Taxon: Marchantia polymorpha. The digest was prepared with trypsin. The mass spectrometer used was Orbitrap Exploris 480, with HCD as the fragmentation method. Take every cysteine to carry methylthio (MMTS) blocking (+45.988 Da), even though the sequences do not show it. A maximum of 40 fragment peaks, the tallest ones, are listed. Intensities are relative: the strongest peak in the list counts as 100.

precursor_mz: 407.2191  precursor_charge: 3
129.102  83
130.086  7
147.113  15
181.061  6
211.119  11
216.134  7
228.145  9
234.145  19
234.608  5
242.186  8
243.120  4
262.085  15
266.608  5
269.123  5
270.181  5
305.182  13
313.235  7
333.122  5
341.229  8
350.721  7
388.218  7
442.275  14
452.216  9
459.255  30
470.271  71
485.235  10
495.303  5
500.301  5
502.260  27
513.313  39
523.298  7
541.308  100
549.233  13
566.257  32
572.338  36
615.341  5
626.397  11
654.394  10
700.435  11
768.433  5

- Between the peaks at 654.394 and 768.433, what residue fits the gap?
  The two peaks differ by 114.039; this matches asparagine (N), residue mass 114.043.

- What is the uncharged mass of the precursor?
  (m/z − 1.00728) × 3 = 1218.635 Da.

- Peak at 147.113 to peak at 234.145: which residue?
  They sit 87.032 apart, and that matches serine (S) (residue mass 87.032).

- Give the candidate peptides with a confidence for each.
  ARLEAINM(+15.99)ASK (0.99)

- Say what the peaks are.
  y1-H2O (129.102), y1-NH3 (130.086), y1 (147.113), b2-NH3 (211.119), y2-H2O (216.134), b2 (228.145), y2 (234.145), int(NM(+15.99)) (262.085), y3 (305.182), a3 (313.235), int(NM(+15.99)A) (333.122), b3 (341.229), y4-CH4SO (388.218), a4 (442.275), y4 (452.216), b4 (470.271), y5-CH4SO (502.260), a5 (513.313), b5-H2O (523.298), b5 (541.308), y5-NH3 (549.233), y5 (566.257), y6-CH4SO (615.341), a6 (626.397), b6 (654.394), b7 (768.433)

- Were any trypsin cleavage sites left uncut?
  Missed cleavages: 1; C-terminal to R2.

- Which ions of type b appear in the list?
  b2, b3, b4, b5, b6 and b7.

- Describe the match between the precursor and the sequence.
  The calculated m/z is 407.2203, so the error is -2.9 ppm.